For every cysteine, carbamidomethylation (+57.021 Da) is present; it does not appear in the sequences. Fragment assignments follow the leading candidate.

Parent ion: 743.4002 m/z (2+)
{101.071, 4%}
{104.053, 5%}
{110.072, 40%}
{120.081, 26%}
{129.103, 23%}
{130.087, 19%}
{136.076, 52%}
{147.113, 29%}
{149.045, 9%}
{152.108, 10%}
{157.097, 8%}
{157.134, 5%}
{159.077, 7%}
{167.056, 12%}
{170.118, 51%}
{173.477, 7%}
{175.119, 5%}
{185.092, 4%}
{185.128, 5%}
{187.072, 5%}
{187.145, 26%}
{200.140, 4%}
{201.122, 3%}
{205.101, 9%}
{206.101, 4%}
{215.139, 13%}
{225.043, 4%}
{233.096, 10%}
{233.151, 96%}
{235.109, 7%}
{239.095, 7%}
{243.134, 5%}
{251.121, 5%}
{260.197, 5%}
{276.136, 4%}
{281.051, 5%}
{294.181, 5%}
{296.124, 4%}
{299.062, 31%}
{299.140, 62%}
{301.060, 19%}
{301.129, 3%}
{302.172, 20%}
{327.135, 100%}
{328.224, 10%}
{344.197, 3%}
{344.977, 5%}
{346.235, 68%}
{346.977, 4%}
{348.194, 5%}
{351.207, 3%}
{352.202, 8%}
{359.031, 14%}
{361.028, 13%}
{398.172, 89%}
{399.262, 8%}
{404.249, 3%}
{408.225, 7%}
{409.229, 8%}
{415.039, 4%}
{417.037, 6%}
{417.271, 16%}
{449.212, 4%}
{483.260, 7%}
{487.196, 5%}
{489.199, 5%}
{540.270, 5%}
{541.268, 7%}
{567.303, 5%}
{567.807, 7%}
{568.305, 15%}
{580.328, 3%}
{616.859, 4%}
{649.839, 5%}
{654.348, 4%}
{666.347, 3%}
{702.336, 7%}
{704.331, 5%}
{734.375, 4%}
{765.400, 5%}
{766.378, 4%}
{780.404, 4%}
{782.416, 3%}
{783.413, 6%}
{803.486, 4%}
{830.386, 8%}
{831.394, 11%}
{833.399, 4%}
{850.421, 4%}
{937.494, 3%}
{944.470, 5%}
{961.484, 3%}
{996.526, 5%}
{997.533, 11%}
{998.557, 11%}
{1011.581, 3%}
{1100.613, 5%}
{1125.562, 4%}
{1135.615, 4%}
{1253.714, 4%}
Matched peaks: nothing assigned
Sequences that fit: unknown
Neutral mass: 1484.786 Da

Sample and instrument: Derived from Mus musculus. Protease used: trypsin. The spectra come from Q Exactive Plus, and fragmentation was by HCD.